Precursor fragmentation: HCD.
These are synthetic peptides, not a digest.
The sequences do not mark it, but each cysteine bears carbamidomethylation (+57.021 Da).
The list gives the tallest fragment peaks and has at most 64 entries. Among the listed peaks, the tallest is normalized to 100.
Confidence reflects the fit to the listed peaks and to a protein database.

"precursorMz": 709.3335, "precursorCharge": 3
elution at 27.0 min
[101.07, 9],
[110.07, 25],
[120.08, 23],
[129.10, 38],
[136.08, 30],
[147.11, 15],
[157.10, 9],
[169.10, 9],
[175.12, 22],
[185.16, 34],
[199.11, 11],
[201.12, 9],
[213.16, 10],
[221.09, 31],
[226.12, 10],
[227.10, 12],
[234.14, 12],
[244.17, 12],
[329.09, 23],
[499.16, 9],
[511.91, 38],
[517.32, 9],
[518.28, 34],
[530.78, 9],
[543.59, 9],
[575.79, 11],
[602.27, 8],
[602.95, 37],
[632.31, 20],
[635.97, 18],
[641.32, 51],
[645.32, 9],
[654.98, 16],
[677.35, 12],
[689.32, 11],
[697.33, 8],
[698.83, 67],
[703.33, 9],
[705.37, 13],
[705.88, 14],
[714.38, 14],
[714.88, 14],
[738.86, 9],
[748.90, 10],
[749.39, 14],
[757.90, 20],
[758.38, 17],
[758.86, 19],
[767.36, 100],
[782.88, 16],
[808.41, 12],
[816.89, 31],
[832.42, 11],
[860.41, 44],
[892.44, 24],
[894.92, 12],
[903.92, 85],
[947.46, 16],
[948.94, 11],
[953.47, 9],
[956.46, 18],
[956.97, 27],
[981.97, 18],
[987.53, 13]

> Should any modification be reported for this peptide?
Nope.

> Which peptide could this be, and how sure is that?
YGVSSVHDMDSVSSRTVGSR
Posterior probability: 0.99
Not ruled out: n/a

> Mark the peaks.
y14 2+ 767.36
y17 2+ 903.92
y13 2+ 698.83
y12 2+ 641.32
y16 2+ 860.41
int. GV-CO 129.10
y17 3+ 602.95
y10 2+ 518.28
b2 221.09
y15 2+ 816.89
Y immonium 136.08
H immonium 110.07
y1 175.12
y12-H2O 2+ 632.31
y19 2+ 981.97
y18 3+ 635.97
y19 3+ 654.98
y17-H2O 2+ 894.92
y8-NH3 832.42
y11 2+ 575.79
int. HDMD 499.16
parent-H2O 3+ 703.33
int. GV 157.10
int. TV 201.12